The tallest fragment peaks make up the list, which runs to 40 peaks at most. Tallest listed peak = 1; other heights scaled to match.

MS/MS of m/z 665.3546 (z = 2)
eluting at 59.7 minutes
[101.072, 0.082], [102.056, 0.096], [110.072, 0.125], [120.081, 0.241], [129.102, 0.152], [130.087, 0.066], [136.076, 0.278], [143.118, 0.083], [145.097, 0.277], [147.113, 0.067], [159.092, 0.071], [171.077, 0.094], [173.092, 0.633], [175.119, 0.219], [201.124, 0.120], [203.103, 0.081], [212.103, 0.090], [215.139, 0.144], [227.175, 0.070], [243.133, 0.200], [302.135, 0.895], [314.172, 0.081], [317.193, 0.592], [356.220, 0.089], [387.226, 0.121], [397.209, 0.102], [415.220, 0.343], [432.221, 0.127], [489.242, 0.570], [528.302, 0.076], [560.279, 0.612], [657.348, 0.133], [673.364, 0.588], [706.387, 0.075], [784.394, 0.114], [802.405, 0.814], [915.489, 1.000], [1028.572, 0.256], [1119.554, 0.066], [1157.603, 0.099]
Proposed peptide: TAEILELAGN[+0.9840]AAR
Match confidence: almost certain
Other candidates: nothing close
Modifications: deamidation on N10
Elemental formula: C56H96N16O21
Calculated mass: 1328.6936 Da
Intensity explained: 82%
Cleavages seen: 10 of 12
Residues whose order the peaks leave open: T1-A2
Peaks accounted for: Imm-E = 102.056; a2 = 145.097; b2 = 173.092; y1 = 175.119; internal EI-CO = 215.139; internal IL = 227.175; internal EI = 243.133; b3 = 302.135; internal AEI = 314.172; y3 = 317.193; internal EIL = 356.220; a4 = 387.226; b4-H2O = 397.209; b4 = 415.220; y4 = 432.221; y5 = 489.242; b5 = 528.302; y6 = 560.279; b6 = 657.348; y7 = 673.364; y8-H2O = 784.394; y8 = 802.405; y9 = 915.489; y10 = 1028.572

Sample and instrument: The sample material stems from Homo sapiens. Recorded for this sample: material: lung tissue; clinical group: adjacent non-malignant lung tissue; method: nanoLC-MS/MS, Q Exactive Plus, data-dependent, label-free. MS2 fragmentation method: HCD.